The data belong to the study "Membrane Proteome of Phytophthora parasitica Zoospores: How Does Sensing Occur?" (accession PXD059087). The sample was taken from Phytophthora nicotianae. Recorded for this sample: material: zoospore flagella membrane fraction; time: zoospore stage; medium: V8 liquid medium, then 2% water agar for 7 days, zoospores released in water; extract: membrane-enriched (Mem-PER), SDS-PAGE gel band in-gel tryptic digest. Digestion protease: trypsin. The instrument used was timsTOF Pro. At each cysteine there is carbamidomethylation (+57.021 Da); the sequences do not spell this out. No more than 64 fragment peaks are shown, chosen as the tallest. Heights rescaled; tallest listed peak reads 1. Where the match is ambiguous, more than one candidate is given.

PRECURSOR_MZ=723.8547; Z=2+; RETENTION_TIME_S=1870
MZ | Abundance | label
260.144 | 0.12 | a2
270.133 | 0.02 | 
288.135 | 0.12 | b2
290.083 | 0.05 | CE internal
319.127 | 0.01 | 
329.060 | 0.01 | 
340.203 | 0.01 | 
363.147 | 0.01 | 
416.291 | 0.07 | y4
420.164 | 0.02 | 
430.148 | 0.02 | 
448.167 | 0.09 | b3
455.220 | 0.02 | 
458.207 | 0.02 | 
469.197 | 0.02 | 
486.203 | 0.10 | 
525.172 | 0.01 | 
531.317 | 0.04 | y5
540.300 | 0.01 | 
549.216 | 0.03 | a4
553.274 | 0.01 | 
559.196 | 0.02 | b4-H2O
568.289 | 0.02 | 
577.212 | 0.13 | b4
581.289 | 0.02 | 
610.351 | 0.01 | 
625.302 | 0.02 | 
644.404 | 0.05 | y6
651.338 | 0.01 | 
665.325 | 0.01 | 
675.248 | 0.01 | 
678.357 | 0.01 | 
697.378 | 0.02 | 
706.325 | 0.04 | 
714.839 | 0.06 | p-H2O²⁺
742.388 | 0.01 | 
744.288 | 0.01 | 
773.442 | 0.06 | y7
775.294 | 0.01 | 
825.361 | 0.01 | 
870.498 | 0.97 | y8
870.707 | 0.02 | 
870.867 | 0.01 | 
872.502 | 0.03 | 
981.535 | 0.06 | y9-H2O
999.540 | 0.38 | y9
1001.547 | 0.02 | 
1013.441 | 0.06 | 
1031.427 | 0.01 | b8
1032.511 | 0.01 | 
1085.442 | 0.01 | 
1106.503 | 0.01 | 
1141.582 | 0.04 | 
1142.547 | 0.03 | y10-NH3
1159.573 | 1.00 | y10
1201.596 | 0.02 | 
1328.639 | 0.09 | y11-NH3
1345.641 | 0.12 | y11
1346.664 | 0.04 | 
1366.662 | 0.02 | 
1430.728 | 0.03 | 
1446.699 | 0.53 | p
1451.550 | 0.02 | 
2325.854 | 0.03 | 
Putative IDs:
- TWCEPEIDLGVK (confidence 0.99)
Elemental formula: C64H99N15O21S
Precursor error: +6.1 ppm
Observed mass: 1445.695 Da
Order not shown by the fragments: L9-K12